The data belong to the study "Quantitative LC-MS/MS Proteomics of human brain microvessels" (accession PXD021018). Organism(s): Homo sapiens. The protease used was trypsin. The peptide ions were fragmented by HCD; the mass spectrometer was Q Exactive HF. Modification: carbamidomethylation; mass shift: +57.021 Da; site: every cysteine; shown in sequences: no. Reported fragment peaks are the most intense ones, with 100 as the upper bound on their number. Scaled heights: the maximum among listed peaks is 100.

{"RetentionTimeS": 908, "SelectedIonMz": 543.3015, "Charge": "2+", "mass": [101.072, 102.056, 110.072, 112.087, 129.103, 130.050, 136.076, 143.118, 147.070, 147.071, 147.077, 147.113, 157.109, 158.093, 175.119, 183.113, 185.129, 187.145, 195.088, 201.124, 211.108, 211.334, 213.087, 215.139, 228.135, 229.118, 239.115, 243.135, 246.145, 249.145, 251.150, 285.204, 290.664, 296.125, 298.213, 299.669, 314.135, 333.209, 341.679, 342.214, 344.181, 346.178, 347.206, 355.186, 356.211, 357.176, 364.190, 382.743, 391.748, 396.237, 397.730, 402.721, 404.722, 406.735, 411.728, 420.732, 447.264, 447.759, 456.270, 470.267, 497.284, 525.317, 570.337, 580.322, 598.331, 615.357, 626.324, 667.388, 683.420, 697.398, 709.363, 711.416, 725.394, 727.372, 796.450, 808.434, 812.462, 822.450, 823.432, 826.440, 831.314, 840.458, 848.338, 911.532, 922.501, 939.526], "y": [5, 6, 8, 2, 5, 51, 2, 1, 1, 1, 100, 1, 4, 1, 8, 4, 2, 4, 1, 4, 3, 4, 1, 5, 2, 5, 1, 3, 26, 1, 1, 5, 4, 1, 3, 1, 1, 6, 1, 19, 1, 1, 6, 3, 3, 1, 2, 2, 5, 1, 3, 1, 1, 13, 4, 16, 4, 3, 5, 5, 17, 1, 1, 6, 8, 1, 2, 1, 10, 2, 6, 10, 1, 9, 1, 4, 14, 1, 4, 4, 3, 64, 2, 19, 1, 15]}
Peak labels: 147.08: y1, 246.15: y2, 285.20: b2, 497.28: b4, 249.15: b4++, 598.33: b5, 299.67: b5++, 711.42: b6, 356.21: b6++, 840.46: b7, 420.73: b7++, 939.53: b8, 470.27: b8++, 130.05: y1-NH3, 228.14: y2-H2O, 229.12: y2-NH3, 357.18: y3-H2O, 580.32: b5-H2O, 290.66: b5-H2O++, 347.21: b6-H2O++, 822.45: b7-H2O, 823.43: b7-NH3, 411.73: b7-H2O++, 922.50: b8-NH3, 570.34: a5, 683.42: a6, 812.46: a7, 911.53: a8, 187.15: internal TI-CO, 213.09: internal PD, 215.14: internal TI, 243.14: internal IE, 296.13: internal PDT-H2O, 314.14: internal PDT, 344.18: internal TIE, 101.07: immonium Q, 102.06: immonium E, 112.09: immonium R-NH3
Interpretation: RKPDTIEVQ (99%)
Mods: none
Formula: C46H80N14O16
Monoisotopic mass: 1084.5877 Da
Mass error: +0.7 ppm
Cleavages seen: 6 of 8
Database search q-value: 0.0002
Neutral mass: 1084.588 Da
Cleavage: one end was not made by the enzyme
Order taken from the database: R1-K2, P3-D4